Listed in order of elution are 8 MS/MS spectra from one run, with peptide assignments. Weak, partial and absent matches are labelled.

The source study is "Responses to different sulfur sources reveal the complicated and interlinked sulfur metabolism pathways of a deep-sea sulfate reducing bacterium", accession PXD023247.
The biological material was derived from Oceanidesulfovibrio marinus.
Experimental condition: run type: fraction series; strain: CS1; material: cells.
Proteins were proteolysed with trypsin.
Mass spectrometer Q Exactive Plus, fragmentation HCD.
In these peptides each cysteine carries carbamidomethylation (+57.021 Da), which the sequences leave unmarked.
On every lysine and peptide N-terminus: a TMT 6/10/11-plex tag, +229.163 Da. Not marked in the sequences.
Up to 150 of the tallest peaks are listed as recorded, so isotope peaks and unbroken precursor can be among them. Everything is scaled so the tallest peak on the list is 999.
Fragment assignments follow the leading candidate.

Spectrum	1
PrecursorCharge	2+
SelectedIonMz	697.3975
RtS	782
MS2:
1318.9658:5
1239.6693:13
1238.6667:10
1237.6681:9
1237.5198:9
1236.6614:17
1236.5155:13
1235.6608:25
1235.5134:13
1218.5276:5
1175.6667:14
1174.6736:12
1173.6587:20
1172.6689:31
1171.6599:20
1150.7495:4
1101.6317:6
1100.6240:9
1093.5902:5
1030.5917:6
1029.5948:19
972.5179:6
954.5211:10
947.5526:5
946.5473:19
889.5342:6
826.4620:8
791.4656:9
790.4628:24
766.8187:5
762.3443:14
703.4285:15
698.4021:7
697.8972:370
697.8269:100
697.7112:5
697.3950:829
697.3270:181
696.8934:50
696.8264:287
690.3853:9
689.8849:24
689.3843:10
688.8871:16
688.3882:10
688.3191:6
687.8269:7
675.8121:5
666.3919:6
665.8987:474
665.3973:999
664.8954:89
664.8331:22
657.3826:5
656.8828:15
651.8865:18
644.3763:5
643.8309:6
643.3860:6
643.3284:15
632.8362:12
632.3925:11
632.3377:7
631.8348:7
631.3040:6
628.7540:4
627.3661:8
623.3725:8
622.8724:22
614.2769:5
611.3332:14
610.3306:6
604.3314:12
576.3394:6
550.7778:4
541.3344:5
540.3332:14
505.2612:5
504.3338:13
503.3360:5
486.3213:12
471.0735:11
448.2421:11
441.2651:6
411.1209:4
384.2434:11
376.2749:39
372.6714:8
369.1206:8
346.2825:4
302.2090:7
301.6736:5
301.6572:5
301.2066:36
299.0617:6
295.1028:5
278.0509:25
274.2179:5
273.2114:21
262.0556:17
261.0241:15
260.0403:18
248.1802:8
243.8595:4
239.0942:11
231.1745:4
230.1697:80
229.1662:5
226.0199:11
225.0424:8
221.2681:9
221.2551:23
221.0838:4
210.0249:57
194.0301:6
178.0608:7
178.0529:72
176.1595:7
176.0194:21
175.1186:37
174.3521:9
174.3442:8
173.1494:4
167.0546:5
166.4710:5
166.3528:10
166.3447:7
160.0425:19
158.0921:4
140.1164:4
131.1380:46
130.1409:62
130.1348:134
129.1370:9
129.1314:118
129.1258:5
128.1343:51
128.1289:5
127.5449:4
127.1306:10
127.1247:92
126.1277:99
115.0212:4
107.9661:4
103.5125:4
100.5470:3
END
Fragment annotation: 376.27 = y1 +K | 504.33 = y2 +Q | 632.39 = y3 +Q | 703.43 = y4 +A | 790.46 = y5 +S | 889.53 = y6 +V | 946.55 = y7 +G | 1093.59 = y8 +M(ox) | 301.21 = b1 +A | 448.24 = b2 +M(ox) | 505.26 = b3 +G | 604.33 = b4 +V | 486.32 = y2-18 | 384.24 = b2-64 | 441.27 = b3-64 | 540.33 = b4-64 | 627.37 = b5-64 | 698.40 = b6-64 | 826.46 = b7-64 | 954.52 = b8-64 | 273.21 = a1 | 576.34 = a4 | 665.40 = precursor-64^2 | 688.39 = precursor-18^2 | 688.89 = precursor-17^2 | 697.40 = precursor^2 | 230.17 = intact tag | 126.13 = reporter | 127.12 = reporter | 127.13 = reporter | 128.13 = reporter | 128.13 = reporter | 129.13 = reporter | 129.13 = reporter | 129.14 = reporter | 130.13 = reporter | 130.14 = reporter | 131.14 = reporter | 231.17 = intact tag isotope | 274.22 = a1 isotope | 302.21 = b1 isotope | 541.33 = b4-64 isotope | 665.90 = precursor-64^2 isotope | 689.38 = precursor-17^2 isotope | 697.90 = precursor^2 isotope | 791.47 = y5 isotope | 947.55 = y7 isotope
Possible sequences: {"AM(ox)GVSAQQK": "90%"}

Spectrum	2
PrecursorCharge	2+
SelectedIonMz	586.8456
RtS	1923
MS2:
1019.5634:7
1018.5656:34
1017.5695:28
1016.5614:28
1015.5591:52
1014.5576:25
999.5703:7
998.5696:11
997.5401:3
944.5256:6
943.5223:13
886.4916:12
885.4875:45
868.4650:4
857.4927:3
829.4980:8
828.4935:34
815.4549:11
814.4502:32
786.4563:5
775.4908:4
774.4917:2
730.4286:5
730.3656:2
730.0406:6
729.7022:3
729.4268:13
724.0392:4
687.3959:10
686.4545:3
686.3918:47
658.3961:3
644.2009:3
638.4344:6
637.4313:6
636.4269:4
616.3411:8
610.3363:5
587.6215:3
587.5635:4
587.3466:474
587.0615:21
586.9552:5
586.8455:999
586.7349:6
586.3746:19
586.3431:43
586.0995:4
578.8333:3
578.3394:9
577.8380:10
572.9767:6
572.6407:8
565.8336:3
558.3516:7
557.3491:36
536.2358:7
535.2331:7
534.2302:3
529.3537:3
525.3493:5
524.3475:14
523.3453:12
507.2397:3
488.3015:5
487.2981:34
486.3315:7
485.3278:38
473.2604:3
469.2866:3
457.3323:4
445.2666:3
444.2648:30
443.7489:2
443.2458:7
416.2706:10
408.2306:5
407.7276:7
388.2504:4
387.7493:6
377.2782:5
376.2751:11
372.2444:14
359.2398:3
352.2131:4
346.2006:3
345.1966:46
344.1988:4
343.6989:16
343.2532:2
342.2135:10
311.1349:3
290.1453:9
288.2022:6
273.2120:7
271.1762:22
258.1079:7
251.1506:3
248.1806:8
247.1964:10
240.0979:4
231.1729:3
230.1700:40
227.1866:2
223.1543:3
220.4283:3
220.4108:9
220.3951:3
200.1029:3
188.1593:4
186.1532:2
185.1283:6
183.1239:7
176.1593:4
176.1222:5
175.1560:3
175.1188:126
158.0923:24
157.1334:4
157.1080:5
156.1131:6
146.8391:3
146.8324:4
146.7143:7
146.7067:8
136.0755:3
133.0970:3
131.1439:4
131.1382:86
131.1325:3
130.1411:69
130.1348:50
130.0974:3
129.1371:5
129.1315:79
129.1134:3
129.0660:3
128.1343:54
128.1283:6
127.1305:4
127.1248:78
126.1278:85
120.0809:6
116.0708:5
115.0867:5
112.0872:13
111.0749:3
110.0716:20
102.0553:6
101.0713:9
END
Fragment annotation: 175.12 = y1 +R | 288.20 = y2 +L | 359.24 = y3 +A | 487.30 = y4 +Q | 616.34 = y5 +E | 729.43 = y6 +I | 828.49 = y7 +V | 345.20 = b1 +D | 444.26 = b2 +V | 557.35 = b3 +I | 686.39 = b4 +E | 814.45 = b5 +Q | 885.49 = b6 +A | 998.57 = b7 +L | 157.11 = y1-18 | 158.09 = y1-17 | 271.18 = y2-17 | 342.21 = y3-17 | 469.29 = y4-18 | 868.47 = b6-17 | 416.27 = a2 | 529.35 = a3 | 658.40 = a4 | 786.46 = a5 | 857.49 = a6 | 577.84 = precursor-18^2 | 586.85 = precursor^2 | 157.13 = internal AL-28 | 185.13 = internal AL | 200.10 = internal QA | 240.10 = internal EQ-18 | 258.11 = internal EQ | 101.07 = immonium Q | 102.06 = immonium E | 112.09 = immonium R-17 | 129.11 = immonium R | 230.17 = intact tag | 126.13 = reporter | 127.12 = reporter | 127.13 = reporter | 128.13 = reporter | 128.13 = reporter | 129.13 = reporter | 129.14 = reporter | 130.13 = reporter | 130.14 = reporter | 131.13 = reporter | 131.14 = reporter | 131.14 = reporter | 176.12 = y1 isotope | 231.17 = intact tag isotope | 346.20 = b1 isotope | 445.27 = b2 isotope | 488.30 = y4 isotope | 558.35 = b3 isotope | 578.34 = precursor-18^2 isotope | 587.35 = precursor^2 isotope | 687.40 = b4 isotope | 815.45 = b5 isotope | 829.50 = y7 isotope | 886.49 = b6 isotope | 999.57 = b7 isotope
Possible sequences: {"DVIEQALR": "99%"}

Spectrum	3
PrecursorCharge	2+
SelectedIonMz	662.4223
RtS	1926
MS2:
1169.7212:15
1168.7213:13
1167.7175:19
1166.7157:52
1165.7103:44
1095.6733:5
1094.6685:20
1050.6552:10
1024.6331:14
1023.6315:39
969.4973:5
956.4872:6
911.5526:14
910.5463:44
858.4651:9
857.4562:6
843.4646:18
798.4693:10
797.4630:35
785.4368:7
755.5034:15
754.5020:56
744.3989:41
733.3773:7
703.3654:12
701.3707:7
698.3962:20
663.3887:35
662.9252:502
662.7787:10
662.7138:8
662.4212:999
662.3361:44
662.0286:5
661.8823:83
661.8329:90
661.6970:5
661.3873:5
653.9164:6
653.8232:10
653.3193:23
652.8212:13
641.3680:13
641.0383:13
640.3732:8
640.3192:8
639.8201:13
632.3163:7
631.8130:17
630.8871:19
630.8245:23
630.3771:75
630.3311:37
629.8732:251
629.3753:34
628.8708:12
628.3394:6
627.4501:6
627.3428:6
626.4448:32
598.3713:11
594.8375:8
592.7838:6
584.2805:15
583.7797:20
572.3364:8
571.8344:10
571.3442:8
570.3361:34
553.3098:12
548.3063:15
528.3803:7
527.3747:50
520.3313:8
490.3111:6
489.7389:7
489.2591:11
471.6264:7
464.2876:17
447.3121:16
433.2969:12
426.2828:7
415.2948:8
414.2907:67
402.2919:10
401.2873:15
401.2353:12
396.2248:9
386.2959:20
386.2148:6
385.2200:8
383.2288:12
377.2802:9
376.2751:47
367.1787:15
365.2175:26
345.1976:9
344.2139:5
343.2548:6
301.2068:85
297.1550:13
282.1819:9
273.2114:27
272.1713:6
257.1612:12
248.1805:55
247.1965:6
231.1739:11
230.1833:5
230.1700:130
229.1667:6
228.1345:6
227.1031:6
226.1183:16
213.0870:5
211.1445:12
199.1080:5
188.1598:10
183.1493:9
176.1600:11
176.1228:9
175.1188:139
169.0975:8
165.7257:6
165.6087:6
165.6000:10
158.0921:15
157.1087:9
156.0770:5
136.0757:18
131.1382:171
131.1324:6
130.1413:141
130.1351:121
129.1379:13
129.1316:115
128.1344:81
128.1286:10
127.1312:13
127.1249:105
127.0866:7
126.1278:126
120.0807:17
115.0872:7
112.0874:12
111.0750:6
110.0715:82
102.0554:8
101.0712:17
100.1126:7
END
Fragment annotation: 175.12 = y1 +R | 570.34 = y6 | 698.40 = y7 +Q | 797.46 = y8 +V | 910.55 = y9 +I | 1023.63 = y10 +I | 301.21 = b1 +A | 414.29 = b2 +I | 527.37 = b3 +I | 626.44 = b4 +V | 754.50 = b5 +Q | 1050.66 = b9 | 157.11 = y1-18 | 158.09 = y1-17 | 257.16 = y2-17 | 385.22 = y4-17 | 553.31 = y6-17 | 273.21 = a1 | 386.30 = a2 | 662.42 = precursor^2 | 226.12 = internal PAG | 228.13 = internal GAV | 297.16 = internal QPA | 396.22 = internal VQPA | 101.07 = immonium Q | 112.09 = immonium R-17 | 230.17 = intact tag | 126.13 = reporter | 127.12 = reporter | 127.13 = reporter | 128.13 = reporter | 128.13 = reporter | 129.13 = reporter | 129.14 = reporter | 130.14 = reporter | 130.14 = reporter | 131.13 = reporter | 131.14 = reporter | 176.12 = y1 isotope | 231.17 = intact tag isotope | 415.29 = b2 isotope | 528.38 = b3 isotope | 571.34 = y6 isotope | 627.45 = b4 isotope | 662.93 = precursor^2 isotope | 755.50 = b5 isotope | 798.47 = y8 isotope | 911.55 = y9 isotope | 1024.63 = y10 isotope
Possible sequences: {"AIIVQPAGAVR": "99%"}

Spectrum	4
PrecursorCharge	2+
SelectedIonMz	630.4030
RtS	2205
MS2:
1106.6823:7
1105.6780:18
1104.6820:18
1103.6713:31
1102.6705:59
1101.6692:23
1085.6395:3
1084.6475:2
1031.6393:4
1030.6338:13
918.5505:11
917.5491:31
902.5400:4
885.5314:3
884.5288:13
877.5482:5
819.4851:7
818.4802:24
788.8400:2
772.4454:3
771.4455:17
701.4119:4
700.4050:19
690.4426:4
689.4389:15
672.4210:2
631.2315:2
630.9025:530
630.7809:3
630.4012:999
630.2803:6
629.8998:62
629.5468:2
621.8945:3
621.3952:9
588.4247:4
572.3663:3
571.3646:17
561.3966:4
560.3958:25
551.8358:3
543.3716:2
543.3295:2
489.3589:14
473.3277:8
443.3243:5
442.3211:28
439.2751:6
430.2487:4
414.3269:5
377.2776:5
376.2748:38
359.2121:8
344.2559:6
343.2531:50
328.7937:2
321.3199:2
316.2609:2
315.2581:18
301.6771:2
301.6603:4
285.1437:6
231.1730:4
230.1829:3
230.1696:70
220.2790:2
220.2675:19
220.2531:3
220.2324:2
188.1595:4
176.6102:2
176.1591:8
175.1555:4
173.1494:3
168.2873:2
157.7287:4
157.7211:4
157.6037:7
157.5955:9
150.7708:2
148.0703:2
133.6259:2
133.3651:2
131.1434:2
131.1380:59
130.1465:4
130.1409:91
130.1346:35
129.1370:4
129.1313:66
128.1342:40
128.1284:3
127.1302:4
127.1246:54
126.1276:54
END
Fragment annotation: 376.27 = y1 +K | 489.36 = y2 +L | 560.40 = y3 +A | 689.44 = y4 +E | 818.48 = y5 +E | 917.55 = y6 +V | 343.25 = b1 +L | 442.32 = b2 +V | 571.36 = b3 +E | 700.41 = b4 +E | 771.45 = b5 +A | 884.53 = b6 +L | 315.26 = a1 | 414.33 = a2 | 543.37 = a3 | 621.40 = precursor-18^2 | 630.40 = precursor^2 | 230.17 = intact tag | 126.13 = reporter | 127.12 = reporter | 127.13 = reporter | 128.13 = reporter | 128.13 = reporter | 129.13 = reporter | 129.14 = reporter | 130.13 = reporter | 130.14 = reporter | 130.15 = reporter | 131.14 = reporter | 131.14 = reporter | 231.17 = intact tag isotope | 316.26 = a1 isotope | 344.26 = b1 isotope | 377.28 = y1 isotope | 443.32 = b2 isotope | 561.40 = y3 isotope | 572.37 = b3 isotope | 621.89 = precursor-18^2 isotope | 630.90 = precursor^2 isotope | 690.44 = y4 isotope | 701.41 = b4 isotope | 772.45 = b5 isotope | 819.49 = y5 isotope | 885.53 = b6 isotope | 918.55 = y6 isotope
Possible sequences: {"LVEEALK": "99%"}

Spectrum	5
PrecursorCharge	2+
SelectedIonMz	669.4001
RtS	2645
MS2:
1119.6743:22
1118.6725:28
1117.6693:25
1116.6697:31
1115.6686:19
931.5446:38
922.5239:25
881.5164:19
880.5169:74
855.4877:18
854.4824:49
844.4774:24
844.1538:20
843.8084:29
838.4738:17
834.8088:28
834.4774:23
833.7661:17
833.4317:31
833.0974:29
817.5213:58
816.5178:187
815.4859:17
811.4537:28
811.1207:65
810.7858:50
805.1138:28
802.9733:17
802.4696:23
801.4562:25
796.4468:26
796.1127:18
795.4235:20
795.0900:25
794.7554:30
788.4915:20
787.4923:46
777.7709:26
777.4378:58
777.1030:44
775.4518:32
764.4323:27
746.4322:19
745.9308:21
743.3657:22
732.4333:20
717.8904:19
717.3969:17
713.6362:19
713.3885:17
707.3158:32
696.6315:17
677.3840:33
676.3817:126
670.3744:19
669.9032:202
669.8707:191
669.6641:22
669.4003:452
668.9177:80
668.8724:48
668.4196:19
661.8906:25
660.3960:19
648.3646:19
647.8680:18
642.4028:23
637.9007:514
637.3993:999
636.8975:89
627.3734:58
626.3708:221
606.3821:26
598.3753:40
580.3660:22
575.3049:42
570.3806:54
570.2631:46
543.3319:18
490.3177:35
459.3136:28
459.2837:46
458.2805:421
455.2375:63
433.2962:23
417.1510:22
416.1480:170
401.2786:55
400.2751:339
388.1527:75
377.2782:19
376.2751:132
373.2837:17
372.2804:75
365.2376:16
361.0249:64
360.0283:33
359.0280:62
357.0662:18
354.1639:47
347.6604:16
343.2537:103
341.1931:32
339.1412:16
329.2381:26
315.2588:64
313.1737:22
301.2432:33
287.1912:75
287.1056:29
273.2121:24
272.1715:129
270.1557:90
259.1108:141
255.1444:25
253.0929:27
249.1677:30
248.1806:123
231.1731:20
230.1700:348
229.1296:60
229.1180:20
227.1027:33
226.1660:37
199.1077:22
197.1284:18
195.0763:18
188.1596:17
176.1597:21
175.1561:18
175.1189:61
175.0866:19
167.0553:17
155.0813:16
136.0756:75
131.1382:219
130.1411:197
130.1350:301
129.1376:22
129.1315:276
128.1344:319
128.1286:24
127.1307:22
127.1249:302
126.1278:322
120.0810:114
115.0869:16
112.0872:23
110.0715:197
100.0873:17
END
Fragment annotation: 376.28 = y1 +K | 880.52 = y5 | 343.25 = b1 +I | 458.28 = b2 +D | 815.49 = b5 +PLF | 459.31 = y2-64 | 606.38 = y3-64 | 816.52 = y5-64 | 931.54 = y6-64 | 315.26 = a1 | 787.49 = a5 | 637.40 = precursor-64^2 | 660.40 = precursor-18^2 | 669.40 = precursor^2 | 120.08 = immonium F | 230.17 = intact tag | 126.13 = reporter | 127.12 = reporter | 127.13 = reporter | 128.13 = reporter | 128.13 = reporter | 129.13 = reporter | 129.14 = reporter | 130.14 = reporter | 130.14 = reporter | 131.14 = reporter | 231.17 = intact tag isotope | 377.28 = y1 isotope | 459.28 = b2 isotope | 637.90 = precursor-64^2 isotope | 669.90 = precursor^2 isotope | 788.49 = a5 isotope | 817.52 = y5-64 isotope | 881.52 = y5 isotope
Possible sequences: {"IDPLFM(ox)K": "80%"}

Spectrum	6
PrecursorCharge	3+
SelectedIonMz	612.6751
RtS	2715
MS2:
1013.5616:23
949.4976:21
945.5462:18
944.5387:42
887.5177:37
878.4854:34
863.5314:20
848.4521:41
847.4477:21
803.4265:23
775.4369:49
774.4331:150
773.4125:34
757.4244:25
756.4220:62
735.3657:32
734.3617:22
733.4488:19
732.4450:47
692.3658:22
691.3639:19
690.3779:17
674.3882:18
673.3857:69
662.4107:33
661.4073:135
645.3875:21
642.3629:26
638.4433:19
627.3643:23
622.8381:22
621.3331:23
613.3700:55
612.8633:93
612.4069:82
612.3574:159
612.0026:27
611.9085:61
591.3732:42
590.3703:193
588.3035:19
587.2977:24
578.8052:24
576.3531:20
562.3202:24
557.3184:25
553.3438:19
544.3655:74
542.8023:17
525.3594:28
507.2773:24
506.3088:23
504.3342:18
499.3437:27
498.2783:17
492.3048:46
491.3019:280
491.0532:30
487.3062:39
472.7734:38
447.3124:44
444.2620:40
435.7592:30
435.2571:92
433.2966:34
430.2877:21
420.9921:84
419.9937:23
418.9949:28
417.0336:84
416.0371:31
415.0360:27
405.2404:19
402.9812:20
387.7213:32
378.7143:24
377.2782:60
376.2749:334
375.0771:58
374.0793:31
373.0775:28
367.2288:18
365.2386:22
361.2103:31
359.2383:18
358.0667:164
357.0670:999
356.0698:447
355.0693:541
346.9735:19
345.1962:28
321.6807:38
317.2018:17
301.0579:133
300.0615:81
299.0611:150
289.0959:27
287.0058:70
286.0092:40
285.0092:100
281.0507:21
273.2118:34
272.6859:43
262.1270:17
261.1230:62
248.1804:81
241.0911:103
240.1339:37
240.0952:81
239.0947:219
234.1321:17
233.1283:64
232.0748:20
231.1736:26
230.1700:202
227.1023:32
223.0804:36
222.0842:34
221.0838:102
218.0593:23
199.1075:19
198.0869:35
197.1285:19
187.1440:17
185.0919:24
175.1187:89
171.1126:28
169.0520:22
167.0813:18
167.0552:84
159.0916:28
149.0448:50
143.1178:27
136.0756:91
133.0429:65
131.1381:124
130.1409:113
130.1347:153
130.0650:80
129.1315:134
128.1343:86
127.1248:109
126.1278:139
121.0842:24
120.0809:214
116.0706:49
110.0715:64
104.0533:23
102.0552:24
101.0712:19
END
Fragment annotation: 376.27 = y1 +K | 491.30 = y2 +D | 590.37 = y3 +V | 661.41 = y4 +A | 732.45 = y5 +A | 949.50 = y7 +GC | 507.28 = y12^3 | 317.20 = b1 +S | 430.29 = b2 +I | 487.31 = b3 +G | 673.39 = b4 +W | 774.43 = b5 +T | 887.52 = b6 +L | 944.54 = b7 +G | 756.42 = b5-18 | 645.39 = a4 | 289.10 = internal GCA | 133.04 = immonium C(cam) | 159.09 = immonium W | 230.17 = intact tag | 126.13 = reporter | 127.12 = reporter | 128.13 = reporter | 129.13 = reporter | 130.13 = reporter | 130.14 = reporter | 131.14 = reporter | 231.17 = intact tag isotope | 377.28 = y1 isotope | 492.30 = y2 isotope | 591.37 = y3 isotope | 662.41 = y4 isotope | 674.39 = b4 isotope | 733.45 = y5 isotope | 757.42 = b5-18 isotope | 775.44 = b5 isotope | 945.55 = b7 isotope
Possible sequences: {"SIGWTLGCAAVDK": "99%"}

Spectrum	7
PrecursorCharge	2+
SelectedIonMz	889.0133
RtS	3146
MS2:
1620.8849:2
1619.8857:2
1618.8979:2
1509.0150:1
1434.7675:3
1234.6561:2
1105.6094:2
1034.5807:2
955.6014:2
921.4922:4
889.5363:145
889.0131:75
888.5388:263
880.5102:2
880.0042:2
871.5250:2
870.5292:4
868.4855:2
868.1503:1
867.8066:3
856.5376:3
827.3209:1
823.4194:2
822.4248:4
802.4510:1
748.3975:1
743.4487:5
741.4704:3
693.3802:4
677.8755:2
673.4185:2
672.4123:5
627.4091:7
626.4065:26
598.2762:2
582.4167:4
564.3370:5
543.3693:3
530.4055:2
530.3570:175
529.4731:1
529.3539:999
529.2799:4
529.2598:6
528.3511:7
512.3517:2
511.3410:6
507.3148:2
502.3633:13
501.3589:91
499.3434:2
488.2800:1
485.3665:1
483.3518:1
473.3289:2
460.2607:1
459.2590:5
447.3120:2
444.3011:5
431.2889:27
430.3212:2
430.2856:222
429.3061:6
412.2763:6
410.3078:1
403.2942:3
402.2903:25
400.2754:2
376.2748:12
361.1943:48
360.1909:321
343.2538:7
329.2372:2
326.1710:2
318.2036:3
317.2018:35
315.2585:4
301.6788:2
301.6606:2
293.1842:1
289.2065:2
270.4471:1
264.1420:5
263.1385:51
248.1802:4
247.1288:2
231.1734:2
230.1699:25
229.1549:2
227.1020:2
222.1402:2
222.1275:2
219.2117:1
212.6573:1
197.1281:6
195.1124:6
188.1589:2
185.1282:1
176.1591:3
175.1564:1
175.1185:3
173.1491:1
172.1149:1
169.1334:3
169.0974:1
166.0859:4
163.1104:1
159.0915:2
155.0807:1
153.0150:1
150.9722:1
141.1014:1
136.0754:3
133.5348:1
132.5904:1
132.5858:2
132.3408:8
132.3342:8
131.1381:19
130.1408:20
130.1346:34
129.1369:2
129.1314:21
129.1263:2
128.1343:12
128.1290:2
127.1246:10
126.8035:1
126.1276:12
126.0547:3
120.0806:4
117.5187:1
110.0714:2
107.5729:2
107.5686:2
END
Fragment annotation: 376.27 = y1 +K | 507.31 = y2 +M | 564.34 = y3 +G | 693.38 = y4 +E | 822.42 = y5 +E | 921.49 = y6 +V | 1034.58 = y7 +I | 1105.61 = y8 +A | 1234.66 = y9 +E | 1434.77 = y11 +TV | 343.25 = b1 +L | 444.30 = b2 +T | 543.37 = b3 +V | 672.41 = b4 +E | 743.45 = b5 +A | 856.54 = b6 +I | 955.60 = b7 +V | 315.26 = a1 | 880.00 = precursor-18^2 | 889.01 = precursor^2 | 230.17 = intact tag | 126.13 = reporter | 127.12 = reporter | 128.13 = reporter | 128.13 = reporter | 129.13 = reporter | 129.13 = reporter | 129.14 = reporter | 130.13 = reporter | 130.14 = reporter | 131.14 = reporter | 231.17 = intact tag isotope | 673.42 = b4 isotope | 880.51 = precursor-18^2 isotope
Possible sequences: {"LTVEAIVEEGMK": "60%"}

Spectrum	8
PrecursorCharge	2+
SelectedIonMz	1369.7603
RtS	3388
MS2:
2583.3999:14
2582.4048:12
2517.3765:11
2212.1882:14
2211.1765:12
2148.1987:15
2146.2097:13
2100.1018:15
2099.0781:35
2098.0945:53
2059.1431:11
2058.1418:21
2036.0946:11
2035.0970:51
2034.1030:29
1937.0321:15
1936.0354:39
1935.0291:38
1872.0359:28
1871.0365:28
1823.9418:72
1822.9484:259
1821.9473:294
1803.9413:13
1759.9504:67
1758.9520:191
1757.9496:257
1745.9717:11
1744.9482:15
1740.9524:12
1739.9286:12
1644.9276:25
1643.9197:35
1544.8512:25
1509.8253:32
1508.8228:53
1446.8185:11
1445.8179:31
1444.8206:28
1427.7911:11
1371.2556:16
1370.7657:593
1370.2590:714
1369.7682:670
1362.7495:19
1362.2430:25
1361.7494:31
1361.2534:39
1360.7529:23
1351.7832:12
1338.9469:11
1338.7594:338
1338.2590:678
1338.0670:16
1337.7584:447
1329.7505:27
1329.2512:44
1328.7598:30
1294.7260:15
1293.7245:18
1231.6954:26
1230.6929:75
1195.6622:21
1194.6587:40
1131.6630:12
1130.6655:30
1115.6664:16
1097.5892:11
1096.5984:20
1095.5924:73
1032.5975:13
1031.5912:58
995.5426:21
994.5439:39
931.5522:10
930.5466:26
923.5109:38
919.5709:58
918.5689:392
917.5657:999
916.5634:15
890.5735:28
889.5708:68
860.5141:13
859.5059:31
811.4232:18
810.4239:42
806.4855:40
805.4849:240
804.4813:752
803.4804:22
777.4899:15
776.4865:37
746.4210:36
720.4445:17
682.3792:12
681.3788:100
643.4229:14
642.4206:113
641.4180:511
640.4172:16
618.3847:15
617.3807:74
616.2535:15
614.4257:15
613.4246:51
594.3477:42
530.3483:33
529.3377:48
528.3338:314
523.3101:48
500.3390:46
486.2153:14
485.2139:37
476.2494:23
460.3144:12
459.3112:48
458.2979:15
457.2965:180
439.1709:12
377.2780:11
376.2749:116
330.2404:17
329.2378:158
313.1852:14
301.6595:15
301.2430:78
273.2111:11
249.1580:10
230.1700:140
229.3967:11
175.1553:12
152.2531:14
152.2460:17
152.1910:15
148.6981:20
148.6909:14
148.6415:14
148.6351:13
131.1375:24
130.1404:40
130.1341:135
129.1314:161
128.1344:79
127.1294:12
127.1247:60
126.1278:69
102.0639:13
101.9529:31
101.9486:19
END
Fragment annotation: 376.27 = y1 +K | 523.31 = y2 +M(ox) | 594.35 = y3 +A | 681.38 = y4 +S | 810.42 = y5 +E | 923.51 = y6 +L | 994.54 = y7 +A | 1095.59 = y8 +T | 1194.66 = y9 +V | 1293.72 = y10 +V | 1508.82 = y12 +NT | 1821.95 = y15 +PTD | 1935.03 = y16 +I | 2098.09 = y17 +Y | 2211.18 = y18 +I | 329.24 = b1 +V | 457.30 = b2 +Q | 528.33 = b3 +A | 641.42 = b4 +I | 804.48 = b5 +Y | 917.57 = b6 +I | 1115.67 = b8 +PT | 1230.69 = b9 +D | 1544.85 = b12 +NTV | 1643.92 = b13 +V | 2058.14 = b17 | 459.31 = y2-64 | 530.35 = y3-64 | 617.38 = y4-64 | 746.42 = y5-64 | 859.51 = y6-64 | 930.55 = y7-64 | 1031.59 = y8-64 | 1130.67 = y9-64 | 1444.82 = y12-64 | 1757.95 = y15-64 | 1803.94 = y15-18 | 1871.04 = y16-64 | 2034.10 = y17-64 | 301.24 = a1 | 500.34 = a3 | 613.42 = a4 | 776.49 = a5 | 889.57 = a6 | 1337.76 = precursor-64^2 | 1360.75 = precursor-18^2 | 313.19 = internal QAI | 476.25 = internal QAIY | 230.17 = intact tag | 126.13 = reporter | 127.12 = reporter | 127.13 = reporter | 128.13 = reporter | 129.13 = reporter | 130.13 = reporter | 130.14 = reporter | 131.14 = reporter | 330.24 = b1 isotope | 377.28 = y1 isotope | 458.30 = b2 isotope | 460.31 = y2-64 isotope | 529.34 = b3 isotope | 614.43 = a4 isotope | 618.38 = y4-64 isotope | 642.42 = b4 isotope | 643.42 = b4 2nd isotope | 682.38 = y4 isotope | 777.49 = a5 isotope | 805.48 = b5 isotope | 806.49 = b5 2nd isotope | 811.42 = y5 isotope | 860.51 = y6-64 isotope | 890.57 = a6 isotope | 918.57 = b6 isotope | 919.57 = b6 2nd isotope | 931.55 = y7-64 isotope | 995.54 = y7 isotope | 1032.60 = y8-64 isotope | 1096.60 = y8 isotope | 1131.66 = y9-64 isotope | 1195.66 = y9 isotope | 1231.70 = b9 isotope | 1294.73 = y10 isotope | 1338.26 = precursor-64^2 isotope | 1338.76 = precursor-64^2 2nd isotope | 1361.25 = precursor-18^2 isotope | 1361.75 = precursor-18^2 2nd isotope | 1362.24 = precursor-18^2 3rd isotope | 1445.82 = y12-64 isotope | 1446.82 = y12-64 2nd isotope | 1509.83 = y12 isotope | 1644.93 = b13 isotope | 1758.95 = y15-64 isotope | 1759.95 = y15-64 2nd isotope | 1822.95 = y15 isotope | 1823.94 = y15 2nd isotope | 1872.04 = y16-64 isotope | 1936.04 = y16 isotope | 1937.03 = y16 2nd isotope | 2035.10 = y17-64 isotope | 2036.09 = y17-64 2nd isotope | 2059.14 = b17 isotope | 2212.19 = y18 isotope
Possible sequences: {"VQAIYIPTDNTVVTALESAM(ox)K": "99%"}